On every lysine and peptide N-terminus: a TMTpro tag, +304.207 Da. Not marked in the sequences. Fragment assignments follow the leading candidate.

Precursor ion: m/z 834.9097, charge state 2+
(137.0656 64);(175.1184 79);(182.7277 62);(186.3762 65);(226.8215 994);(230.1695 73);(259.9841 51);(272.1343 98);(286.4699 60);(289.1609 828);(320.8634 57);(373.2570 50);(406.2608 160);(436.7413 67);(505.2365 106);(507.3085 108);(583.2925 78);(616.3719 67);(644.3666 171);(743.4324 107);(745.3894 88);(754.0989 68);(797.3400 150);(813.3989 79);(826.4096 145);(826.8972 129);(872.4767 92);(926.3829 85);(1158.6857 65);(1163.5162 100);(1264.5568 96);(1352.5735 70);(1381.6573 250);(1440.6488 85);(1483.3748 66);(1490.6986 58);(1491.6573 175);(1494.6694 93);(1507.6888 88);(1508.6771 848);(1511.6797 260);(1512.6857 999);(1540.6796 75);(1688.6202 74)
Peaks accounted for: 175.1184 is y1+ +R; 289.1609 is y2+ +N; 505.2365 is y4+ +TD; 797.3400 is y6+ +YE; 926.3829 is y7+ +E; 406.2608 is b1+ +T; 507.3085 is b2+ +T; 644.3666 is b3+ +H; 743.4324 is b4+ +V; 872.4767 is b5+ +E; 436.7413 is b5++; 272.1343 is y2-NH3+; 616.3719 is a3+
Ranked matches: {"TTHVEYETDNR": "confident, 99%"}
PTMs: only the fixed ones
Formula: C64[13C]7H110N18[15N]2O26
Monoisotopic mass: 1667.8076 Da
Precursor mass error: -1.6 ppm
Share of listed intensity explained: 28%
Bond coverage: 8 of 10
Taxon: Bdellovibrio bacteriovorus
Precursor neutral mass: 1667.805 Da
Order not shown by the fragments: Y6-E7, T8-D9

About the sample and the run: The digesting enzyme was trypsin. Measured on Orbitrap Fusion Lumos.